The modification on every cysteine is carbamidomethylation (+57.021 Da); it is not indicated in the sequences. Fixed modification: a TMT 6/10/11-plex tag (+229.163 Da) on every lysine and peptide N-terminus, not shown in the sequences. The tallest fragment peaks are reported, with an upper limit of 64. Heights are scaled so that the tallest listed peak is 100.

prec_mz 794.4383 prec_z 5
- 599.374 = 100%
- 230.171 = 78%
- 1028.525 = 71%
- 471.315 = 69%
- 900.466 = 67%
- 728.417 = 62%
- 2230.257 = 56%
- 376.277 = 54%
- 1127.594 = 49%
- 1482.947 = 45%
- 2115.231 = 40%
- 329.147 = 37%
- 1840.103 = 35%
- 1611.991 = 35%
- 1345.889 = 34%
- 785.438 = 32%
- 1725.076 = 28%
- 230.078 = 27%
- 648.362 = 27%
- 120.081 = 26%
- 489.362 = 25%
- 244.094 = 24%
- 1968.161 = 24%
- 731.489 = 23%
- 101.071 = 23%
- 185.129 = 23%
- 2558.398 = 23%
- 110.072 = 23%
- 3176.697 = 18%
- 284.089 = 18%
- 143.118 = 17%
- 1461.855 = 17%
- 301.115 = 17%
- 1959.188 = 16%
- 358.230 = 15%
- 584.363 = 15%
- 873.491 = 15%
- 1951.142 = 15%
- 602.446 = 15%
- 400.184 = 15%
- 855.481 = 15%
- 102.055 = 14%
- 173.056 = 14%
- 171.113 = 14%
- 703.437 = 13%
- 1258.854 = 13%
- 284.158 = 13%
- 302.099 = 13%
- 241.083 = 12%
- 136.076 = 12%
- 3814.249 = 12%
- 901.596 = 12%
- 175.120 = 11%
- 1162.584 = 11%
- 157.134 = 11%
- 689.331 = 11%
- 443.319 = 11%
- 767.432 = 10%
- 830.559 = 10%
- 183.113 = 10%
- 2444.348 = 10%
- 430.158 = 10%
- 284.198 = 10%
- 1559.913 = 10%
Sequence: AGLQEGDQVLAVNDVDFQDIEHSKAVEILK
How sure: 99%
Modifications: only the fixed ones
Formula: C167[13C]12H290N41[15N]3O56
Theoretical neutral mass: 3967.1511 Da
Share of listed intensity explained: 85%
Backbone bonds with an ion: 25 of 29
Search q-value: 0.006
Identified fragments:
- 599.374 = 100% b4
- 230.171 = 78% whole tag
- 1028.525 = 71% b8
- 471.315 = 69% b3
- 900.466 = 67% b7
- 728.417 = 62% b5
- 2230.257 = 56% y15
- 376.277 = 54% y1
- 1127.594 = 49% b9
- 1482.947 = 45% y9
- 2115.231 = 40% y14
- 329.147 = 37% int. VND
- 1840.103 = 35% y12
- 1611.991 = 35% y10
- 1345.889 = 34% y8
- 785.438 = 32% b6
- 1725.076 = 28% y11
- 230.078 = 27% int. ND
- 648.362 = 27% ?
- 120.081 = 26% immonium F
- 489.362 = 25% y2
- 244.094 = 24% int. DQ
- 1968.161 = 24% y13
- 731.489 = 23% y4
- 101.071 = 23% immonium Q
- 185.129 = 23% int. LA
- 2558.398 = 23% y18
- 110.072 = 23% immonium H
- 3176.697 = 18% ?
- 284.089 = 18% int. EGD-H2O
- 143.118 = 17% int. GL-CO
- 1461.855 = 17% ?
- 301.115 = 17% int. GDQ
- 1959.188 = 16% ?
- 358.230 = 15% b2
- 584.363 = 15% ?
- 873.491 = 15% ?
- 1951.142 = 15% y13-NH3
- 602.446 = 15% y3
- 400.184 = 15% int. GDQV
- 855.481 = 15% ?
- 102.055 = 14% immonium E
- 173.056 = 14% int. GD
- 171.113 = 14% int. GL
- 703.437 = 13% ?
- 1258.854 = 13% y7
- 284.158 = 13% ?
- 302.099 = 13% int. EGD
- 241.083 = 12% ?
- 136.076 = 12% ?
- 3814.249 = 12% ?
- 901.596 = 12% y6
- 175.120 = 11% ?
- 1162.584 = 11% ?
- 157.134 = 11% int. LA-CO
- 689.331 = 11% ?
- 443.319 = 11% a3
- 767.432 = 10% b6-H2O
- 830.559 = 10% y5
- 183.113 = 10% ?
- 2444.348 = 10% y17
- 430.158 = 10% int. QEGD
- 284.198 = 10% int. VLA
- 1559.913 = 10% ?

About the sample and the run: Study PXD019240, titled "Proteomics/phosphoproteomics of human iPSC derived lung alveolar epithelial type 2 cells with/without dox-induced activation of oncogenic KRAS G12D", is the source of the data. The biological material was derived from Homo sapiens. Sample conditions: strain: iPSC line with NKX2-1 GFP and SFTPC tdTomato reporters; material: iPSC-derived alveolar epithelial type 2 cells; genotype: doxycycline-inducible KRAS G12D in AAVS1; extract: whole proteome; tmt mix: doxycycline vs vehicle. Digestion was done with trypsin. Instrument used: Q Exactive HF-X. Multiply charged fragments may be listed at their singly charged m/z, since the data were charge-deconvoluted.